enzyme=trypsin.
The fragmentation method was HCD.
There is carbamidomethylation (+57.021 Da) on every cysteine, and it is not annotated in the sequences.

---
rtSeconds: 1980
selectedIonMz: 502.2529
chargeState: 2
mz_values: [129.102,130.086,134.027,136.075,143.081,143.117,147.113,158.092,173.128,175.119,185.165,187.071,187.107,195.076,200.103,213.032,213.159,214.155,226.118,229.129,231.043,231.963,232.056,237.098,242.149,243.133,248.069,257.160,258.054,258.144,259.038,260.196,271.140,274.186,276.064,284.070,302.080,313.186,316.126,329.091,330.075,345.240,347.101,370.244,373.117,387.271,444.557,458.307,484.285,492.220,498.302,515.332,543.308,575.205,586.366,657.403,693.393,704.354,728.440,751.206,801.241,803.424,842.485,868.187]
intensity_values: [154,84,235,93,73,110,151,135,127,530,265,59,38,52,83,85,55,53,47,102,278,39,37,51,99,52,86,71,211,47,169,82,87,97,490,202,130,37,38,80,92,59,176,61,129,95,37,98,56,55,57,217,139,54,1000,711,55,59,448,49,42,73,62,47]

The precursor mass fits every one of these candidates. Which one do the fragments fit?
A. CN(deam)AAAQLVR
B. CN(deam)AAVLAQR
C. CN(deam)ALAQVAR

A, peptide CN(deam)AAAQLVR. In terms of matched b and y ions, the counts are 9 for A, 6 for B and 5 for C.

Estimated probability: 99%
Matched peaks:
- 143.08: int(AA)
- 158.09: y1-NH3+
- 175.12: y1+
- 185.17: int(LV-CO)
- 187.07: int(N(deam)A)
- 200.10: int(AQ)
- 213.16: int(LV)
- 214.16: int(QL-CO)
- 242.15: int(QL)
- 248.07: a2+
- 257.16: y2-NH3+
- 258.05: b2-H2O+
- 259.04: b2-NH3+
- 271.14: int(AAQ)
- 274.19: y2+
- 276.06: b2+
- 313.19: int(AQL)
- 329.09: b3-H2O+
- 330.08: b3-NH3+
- 347.10: b3+
- 370.24: y3-NH3+
- 387.27: y3+
- 498.30: y4-NH3+
- 515.33: y4+
- 586.37: y5+
- 657.40: y6+
- 728.44: y7+